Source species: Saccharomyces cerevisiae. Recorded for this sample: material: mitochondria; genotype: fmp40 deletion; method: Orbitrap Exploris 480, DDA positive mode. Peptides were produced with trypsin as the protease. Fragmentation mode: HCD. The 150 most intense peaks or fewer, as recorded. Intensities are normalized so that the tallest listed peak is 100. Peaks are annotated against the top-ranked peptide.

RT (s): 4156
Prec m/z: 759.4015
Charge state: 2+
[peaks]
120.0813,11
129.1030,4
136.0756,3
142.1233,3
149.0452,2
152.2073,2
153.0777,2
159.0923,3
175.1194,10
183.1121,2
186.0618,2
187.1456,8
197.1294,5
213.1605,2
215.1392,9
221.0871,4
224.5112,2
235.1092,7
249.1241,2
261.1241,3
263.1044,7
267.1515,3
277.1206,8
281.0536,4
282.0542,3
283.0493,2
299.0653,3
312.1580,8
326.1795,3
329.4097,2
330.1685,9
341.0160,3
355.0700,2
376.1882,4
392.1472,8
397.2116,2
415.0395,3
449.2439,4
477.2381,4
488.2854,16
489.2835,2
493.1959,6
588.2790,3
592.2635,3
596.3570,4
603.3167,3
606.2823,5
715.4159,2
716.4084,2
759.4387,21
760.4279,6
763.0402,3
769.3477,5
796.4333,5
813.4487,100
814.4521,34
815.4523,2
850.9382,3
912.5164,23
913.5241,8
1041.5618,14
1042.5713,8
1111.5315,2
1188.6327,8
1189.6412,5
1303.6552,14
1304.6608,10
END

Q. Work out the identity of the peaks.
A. 175.1194 [y1]; 488.2854 [y4]; 603.3167 [y5]; 716.4084 [y6]; 813.4487 [y7]; 912.5164 [y8]; 1041.5618 [y9]; 1188.6327 [y10]; 1303.6552 [y11]; 215.1392 [b2]; 330.1685 [b3]; 477.2381 [b4]; 606.2823 [b5]; 796.4333 [y7-NH3]; 197.1294 [b2-H2O]; 312.1580 [b3-H2O]; 588.2790 [b5-H2O]; 187.1456 [a2]; 449.2439 [a4]; 235.1092 [internal DF-CO]; 249.1241 [internal FE-CO]; 263.1044 [internal DF]; 277.1206 [internal FE]; 376.1882 [internal FEV]; 392.1472 [internal DFE]; 397.2116 [internal PIDA]; 493.1959 [internal TDFE]; 120.0813 [imm. F]; 814.4521 [y7 13C]; 815.4523 [y7 13C2]; 913.5241 [y8 13C]; 1042.5713 [y9 13C]; 1189.6412 [y10 13C]; 1304.6608 [y11 13C]

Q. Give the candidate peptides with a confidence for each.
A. {"LTDFEVPIDALER": 0.99}

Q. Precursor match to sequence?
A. The error is +7.3 ppm, given a calculated m/z of 759.3959.

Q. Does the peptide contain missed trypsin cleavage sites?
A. It has none.

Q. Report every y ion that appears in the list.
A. y1, y4, y5, y6, y7, y8, y9, y10 and y11.

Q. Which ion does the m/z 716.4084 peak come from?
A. You are looking at y6 at m/z 716.4084, which corresponds to the last 6 residues (IDALER), charge 1+.